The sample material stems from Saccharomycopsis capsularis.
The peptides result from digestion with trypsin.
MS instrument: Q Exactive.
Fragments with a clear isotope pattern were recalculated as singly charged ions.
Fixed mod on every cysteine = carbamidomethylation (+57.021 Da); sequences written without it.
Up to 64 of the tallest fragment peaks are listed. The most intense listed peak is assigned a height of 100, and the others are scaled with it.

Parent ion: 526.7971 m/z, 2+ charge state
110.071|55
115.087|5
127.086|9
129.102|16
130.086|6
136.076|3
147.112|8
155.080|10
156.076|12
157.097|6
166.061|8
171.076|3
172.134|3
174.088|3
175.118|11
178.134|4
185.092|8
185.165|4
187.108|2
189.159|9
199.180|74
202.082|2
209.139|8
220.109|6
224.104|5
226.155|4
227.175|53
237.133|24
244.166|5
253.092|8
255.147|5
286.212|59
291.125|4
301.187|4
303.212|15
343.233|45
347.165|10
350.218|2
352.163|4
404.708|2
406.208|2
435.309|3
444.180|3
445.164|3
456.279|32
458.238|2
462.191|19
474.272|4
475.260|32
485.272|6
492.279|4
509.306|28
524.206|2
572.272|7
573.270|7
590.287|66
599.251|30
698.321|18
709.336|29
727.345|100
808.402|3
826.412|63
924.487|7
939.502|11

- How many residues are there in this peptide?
  9 amino acid residues.

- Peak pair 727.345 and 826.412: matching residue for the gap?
  The distance between the peaks is 99.067, which fits the residue mass of valine (V), 99.068.

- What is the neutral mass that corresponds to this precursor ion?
  1051.580 Da, calculated as (m/z − 1.00728) × 2.

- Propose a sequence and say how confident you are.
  {"IIVHN(deam)GDRK": "99%"}

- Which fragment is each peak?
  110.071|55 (imm(H))
115.087|5 (unknown)
127.086|9 (unknown)
129.102|16 (y1-H2O)
130.086|6 (y1-NH3)
136.076|3 (unknown)
147.112|8 (y1)
155.080|10 (unknown)
156.076|12 (unknown)
157.097|6 (unknown)
166.061|8 (unknown)
171.076|3 (unknown)
172.134|3 (unknown)
174.088|3 (unknown)
175.118|11 (unknown)
178.134|4 (unknown)
185.092|8 (unknown)
185.165|4 (unknown)
187.108|2 (unknown)
189.159|9 (unknown)
199.180|74 (a2)
202.082|2 (unknown)
209.139|8 (int VH-CO)
220.109|6 (unknown)
224.104|5 (unknown)
226.155|4 (unknown)
227.175|53 (b2)
237.133|24 (int VH)
244.166|5 (unknown)
253.092|8 (int HN(deam))
255.147|5 (unknown)
286.212|59 (unknown)
291.125|4 (unknown)
301.187|4 (unknown)
303.212|15 (y2)
343.233|45 (unknown)
347.165|10 (unknown)
350.218|2 (int IVH)
352.163|4 (int VHN(deam))
404.708|2 (y7-H2O++)
406.208|2 (unknown)
435.309|3 (unknown)
444.180|3 (int N(deam)GDR)
445.164|3 (unknown)
456.279|32 (unknown)
458.238|2 (y4-NH3)
462.191|19 (unknown)
474.272|4 (unknown)
475.260|32 (y4)
485.272|6 (unknown)
492.279|4 (unknown)
509.306|28 (unknown)
524.206|2 (unknown)
572.272|7 (y5-H2O)
573.270|7 (unknown)
590.287|66 (y5)
599.251|30 (unknown)
698.321|18 (unknown)
709.336|29 (y6-H2O)
727.345|100 (y6)
808.402|3 (y7-H2O)
826.412|63 (y7)
924.487|7 (unknown)
939.502|11 (y8)

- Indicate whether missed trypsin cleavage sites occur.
  Yes: after R8 (1 in all).

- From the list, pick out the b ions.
  b2.

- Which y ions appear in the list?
  y1, y2, y4, y5, y6, y7 and y8.